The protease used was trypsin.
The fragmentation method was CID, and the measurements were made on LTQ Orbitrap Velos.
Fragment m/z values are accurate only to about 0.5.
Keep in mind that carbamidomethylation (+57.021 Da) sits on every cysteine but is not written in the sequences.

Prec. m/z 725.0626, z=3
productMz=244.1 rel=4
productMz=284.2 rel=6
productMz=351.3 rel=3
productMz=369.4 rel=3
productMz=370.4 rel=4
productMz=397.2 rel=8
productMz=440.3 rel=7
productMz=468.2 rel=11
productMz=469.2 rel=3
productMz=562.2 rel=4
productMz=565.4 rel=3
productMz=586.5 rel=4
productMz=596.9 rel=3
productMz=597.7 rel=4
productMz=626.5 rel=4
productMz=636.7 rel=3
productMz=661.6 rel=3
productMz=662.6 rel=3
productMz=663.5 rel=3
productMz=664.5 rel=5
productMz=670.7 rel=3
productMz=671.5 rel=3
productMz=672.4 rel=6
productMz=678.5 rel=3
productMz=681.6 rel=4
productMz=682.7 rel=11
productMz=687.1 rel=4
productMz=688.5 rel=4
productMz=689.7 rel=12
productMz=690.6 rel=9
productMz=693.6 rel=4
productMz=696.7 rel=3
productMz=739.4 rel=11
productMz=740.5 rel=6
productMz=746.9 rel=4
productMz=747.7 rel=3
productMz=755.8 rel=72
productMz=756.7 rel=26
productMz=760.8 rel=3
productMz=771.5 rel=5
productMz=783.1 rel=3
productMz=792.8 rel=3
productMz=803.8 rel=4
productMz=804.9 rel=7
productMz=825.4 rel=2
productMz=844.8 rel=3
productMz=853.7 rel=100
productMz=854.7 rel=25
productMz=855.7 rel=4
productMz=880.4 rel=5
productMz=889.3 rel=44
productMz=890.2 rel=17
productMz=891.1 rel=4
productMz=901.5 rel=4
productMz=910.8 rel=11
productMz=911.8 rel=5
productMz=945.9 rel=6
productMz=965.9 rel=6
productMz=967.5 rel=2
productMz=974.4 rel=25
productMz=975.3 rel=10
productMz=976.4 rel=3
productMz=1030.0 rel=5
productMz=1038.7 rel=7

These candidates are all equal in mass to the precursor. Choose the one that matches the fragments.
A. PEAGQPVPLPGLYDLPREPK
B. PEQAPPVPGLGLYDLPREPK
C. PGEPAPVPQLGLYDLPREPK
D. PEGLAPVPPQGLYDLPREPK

D, which is PEGLAPVPPQGLYDLPREPK. Matched b and y ions by option: 11 for A, 9 for B, 10 for C and 18 for D.

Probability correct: 0.99
Explained peaks:
m/z 853.7: y15++
m/z 755.8: y13++
m/z 889.3: y16++
m/z 974.4: y18++
m/z 739.4: y6
m/z 468.2: b5
m/z 397.2: b4
m/z 1038.7: y19++
m/z 740.5: y6 13C
m/z 284.2: b3
m/z 664.5: b7
m/z 244.1: y2
m/z 626.5: y5
m/z 565.4: b6
m/z 469.2: b5 13C